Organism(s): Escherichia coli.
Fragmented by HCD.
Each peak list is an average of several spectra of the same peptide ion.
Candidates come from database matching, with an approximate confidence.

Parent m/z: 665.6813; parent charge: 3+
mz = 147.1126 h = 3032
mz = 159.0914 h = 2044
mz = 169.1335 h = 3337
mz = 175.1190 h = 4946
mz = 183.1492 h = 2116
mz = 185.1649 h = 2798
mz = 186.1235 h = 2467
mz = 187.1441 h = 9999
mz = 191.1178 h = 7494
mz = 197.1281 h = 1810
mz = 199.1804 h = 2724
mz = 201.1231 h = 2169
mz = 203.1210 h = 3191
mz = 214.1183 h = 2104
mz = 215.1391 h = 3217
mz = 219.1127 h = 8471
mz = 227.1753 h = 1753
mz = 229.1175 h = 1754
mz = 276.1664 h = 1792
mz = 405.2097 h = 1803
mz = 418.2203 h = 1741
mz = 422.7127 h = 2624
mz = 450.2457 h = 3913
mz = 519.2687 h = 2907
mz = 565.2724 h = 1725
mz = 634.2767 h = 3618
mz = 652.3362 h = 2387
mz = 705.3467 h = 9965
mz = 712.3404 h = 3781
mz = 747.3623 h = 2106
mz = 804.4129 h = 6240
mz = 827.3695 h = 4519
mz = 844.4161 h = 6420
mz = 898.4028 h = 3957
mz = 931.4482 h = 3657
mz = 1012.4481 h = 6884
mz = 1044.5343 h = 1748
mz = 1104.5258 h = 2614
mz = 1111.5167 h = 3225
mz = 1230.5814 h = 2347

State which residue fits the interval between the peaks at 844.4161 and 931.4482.
The gap comes to 87.0321. The residue that fits is serine (S), residue mass 87.0320.

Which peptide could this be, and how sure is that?
TLTQAHLWLSPLNDETR
Certainty: almost certain, 99%

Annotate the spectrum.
{"y1": 175.1190, "y2": 276.1664, "y3": 405.2097, "y5": 634.2767, "y6": 747.3623, "y7": 844.4161, "y7^2+": 422.7127, "y8": 931.4482, "y9": 1044.5343, "b2": 215.1391, "b6": 652.3362, "b2-H2O": 197.1281, "a2": 187.1441, "QAHL internal": 450.2457, "immonium W": 159.0914}

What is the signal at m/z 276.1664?
The ion at m/z 276.1664 is y2, corresponding to the last 2 residues (TR), charge 1+.

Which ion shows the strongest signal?
The m/z 187.1441 peak is a2, meaning the first 2 residues (TL), charge 1+, minus CO.